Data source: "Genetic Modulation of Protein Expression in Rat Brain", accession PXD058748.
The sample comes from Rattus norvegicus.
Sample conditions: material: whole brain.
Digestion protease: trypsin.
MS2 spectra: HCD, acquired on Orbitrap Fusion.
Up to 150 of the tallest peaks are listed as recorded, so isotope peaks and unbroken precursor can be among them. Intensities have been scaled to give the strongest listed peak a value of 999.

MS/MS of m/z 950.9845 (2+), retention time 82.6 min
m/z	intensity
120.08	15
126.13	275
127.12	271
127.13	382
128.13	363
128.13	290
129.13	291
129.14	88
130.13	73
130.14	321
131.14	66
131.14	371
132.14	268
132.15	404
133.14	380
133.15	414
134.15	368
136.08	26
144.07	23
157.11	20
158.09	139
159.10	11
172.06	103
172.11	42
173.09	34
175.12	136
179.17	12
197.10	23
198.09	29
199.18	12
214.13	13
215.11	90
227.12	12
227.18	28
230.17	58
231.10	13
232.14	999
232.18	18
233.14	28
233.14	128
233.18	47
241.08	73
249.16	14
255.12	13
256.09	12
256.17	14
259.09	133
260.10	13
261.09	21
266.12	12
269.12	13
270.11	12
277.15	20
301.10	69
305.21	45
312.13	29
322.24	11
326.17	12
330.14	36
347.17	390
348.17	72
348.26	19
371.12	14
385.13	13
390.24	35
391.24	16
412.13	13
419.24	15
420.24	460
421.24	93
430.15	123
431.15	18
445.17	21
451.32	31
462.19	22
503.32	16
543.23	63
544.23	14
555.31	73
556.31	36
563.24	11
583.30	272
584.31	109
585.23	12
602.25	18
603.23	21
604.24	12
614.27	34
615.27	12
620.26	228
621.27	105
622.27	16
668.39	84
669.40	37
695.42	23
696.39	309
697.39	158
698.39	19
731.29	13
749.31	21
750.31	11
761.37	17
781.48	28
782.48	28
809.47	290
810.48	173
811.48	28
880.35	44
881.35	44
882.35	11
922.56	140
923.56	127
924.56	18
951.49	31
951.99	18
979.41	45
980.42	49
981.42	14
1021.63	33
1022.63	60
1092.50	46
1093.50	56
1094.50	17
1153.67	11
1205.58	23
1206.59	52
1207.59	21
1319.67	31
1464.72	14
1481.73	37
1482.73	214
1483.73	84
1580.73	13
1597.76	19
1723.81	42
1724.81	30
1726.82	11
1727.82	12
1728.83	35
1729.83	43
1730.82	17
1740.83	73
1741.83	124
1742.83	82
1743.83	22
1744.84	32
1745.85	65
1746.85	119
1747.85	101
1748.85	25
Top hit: [+304.2071]-DYLLLVMEGTDDGR (confident, 99%)
Mods: a TMTpro tag on the N-terminus; Chemical formula: C76[13C]7H134N18[15N]2O28S; Error: -1.5 ppm; Matched intensity: 79%; Backbone bonds with an ion: 13 of 13; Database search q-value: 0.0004; Neutral mass: 1899.954 Da; Order not shown by the fragments: none
Interpreted peaks: 126.13 reporter ion; 127.12 reporter ion; 127.13 reporter ion; 128.13 reporter ion; 128.13 reporter ion; 129.13 reporter ion; 129.14 reporter ion; 130.13 reporter ion; 130.14 reporter ion; 131.14 reporter ion; 131.14 reporter ion; 132.14 reporter ion; 132.15 reporter ion; 133.14 reporter ion; 133.15 reporter ion; 134.15 reporter ion; 136.08 immonium Y; 157.11 y1-H2O; 158.09 y1-NH3; 159.10 y1-NH3+i; 175.12 y1; 199.18 internal LL-CO; 214.13 y2-H2O; 215.11 y2-NH3; 227.18 internal LL; 232.14 y2; 233.14 y2+i; 249.16 internal YL-CO; 261.09 internal ME; 277.15 internal YL; 305.21 tag ion; 330.14 y3-NH3; 347.17 y3; 348.17 y3+i; 390.24 internal YLL; 391.24 internal YLL+i; 420.24 b1; 421.24 b1+i; 445.17 y4-NH3; 462.19 y4; 503.32 internal YLLL; 555.31 a2; 556.31 a2+i; 563.24 y5; 583.30 b2; 584.31 b2+i; 602.25 y6-H2O; 603.23 y6-NH3; 604.24 y6-NH3+i; 620.26 y6; 621.27 y6+i; 622.27 y6+2i; 668.39 a3; 669.40 a3+i; 696.39 b3; 697.39 b3+i; 698.39 b3+2i; 731.29 y7-H2O; 749.31 y7; 750.31 y7+i; 781.48 a4; 782.48 a4+i; 809.47 b4; 810.48 b4+i; 811.48 b4+2i; 880.35 y8; 881.35 y8+i; 882.35 y8+2i; 922.56 b5; 923.56 b5+i; 924.56 b5+2i; 979.41 y9; 980.42 y9+i; 981.42 y9+2i; 1021.63 b6; 1092.50 y10; 1093.50 y10+i; 1094.50 y10+2i; 1205.58 y11; 1481.73 y13